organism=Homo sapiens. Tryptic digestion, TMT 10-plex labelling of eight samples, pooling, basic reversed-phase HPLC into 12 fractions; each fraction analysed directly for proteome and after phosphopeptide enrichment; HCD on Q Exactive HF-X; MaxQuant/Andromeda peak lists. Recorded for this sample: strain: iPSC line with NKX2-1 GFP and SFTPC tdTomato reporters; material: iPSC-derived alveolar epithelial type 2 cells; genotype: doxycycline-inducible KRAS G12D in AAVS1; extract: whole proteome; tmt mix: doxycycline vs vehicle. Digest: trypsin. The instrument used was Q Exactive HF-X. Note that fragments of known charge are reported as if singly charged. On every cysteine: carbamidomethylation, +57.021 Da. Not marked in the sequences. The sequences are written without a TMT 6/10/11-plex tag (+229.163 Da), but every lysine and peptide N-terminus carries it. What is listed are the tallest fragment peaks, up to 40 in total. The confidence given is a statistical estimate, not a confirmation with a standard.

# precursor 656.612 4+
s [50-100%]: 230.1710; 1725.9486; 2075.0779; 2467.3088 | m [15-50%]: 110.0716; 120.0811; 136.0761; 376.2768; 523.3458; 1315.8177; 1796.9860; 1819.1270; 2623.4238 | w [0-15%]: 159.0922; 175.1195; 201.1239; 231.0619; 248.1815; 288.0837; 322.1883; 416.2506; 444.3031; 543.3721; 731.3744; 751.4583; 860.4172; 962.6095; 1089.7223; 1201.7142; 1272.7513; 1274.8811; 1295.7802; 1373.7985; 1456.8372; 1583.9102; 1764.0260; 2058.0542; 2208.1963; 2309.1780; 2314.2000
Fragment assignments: cleaved tag (230.17); precursor+ (2623.42); y1+ (376.28); immonium Y (136.08); y7+ (1315.82); y10+ (1764.03); y13+ (2208.20); immonium W (159.09); y5+ (1089.72); b1+ (416.25); b4+ (860.42); b3+ (731.37)
Best hit: WWEEERYPEGIKWK, 90%
Elemental formula: C117[13C]12H186N25[15N]3O30
Share of listed intensity explained: 35%
Cleavages seen: 6 of 13
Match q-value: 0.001
Taxon: Homo sapiens
Precursor neutral mass: 2622.419 Da
Stretches of unproven order: W2-E3, E5-Y7, P8-E9, G10-W13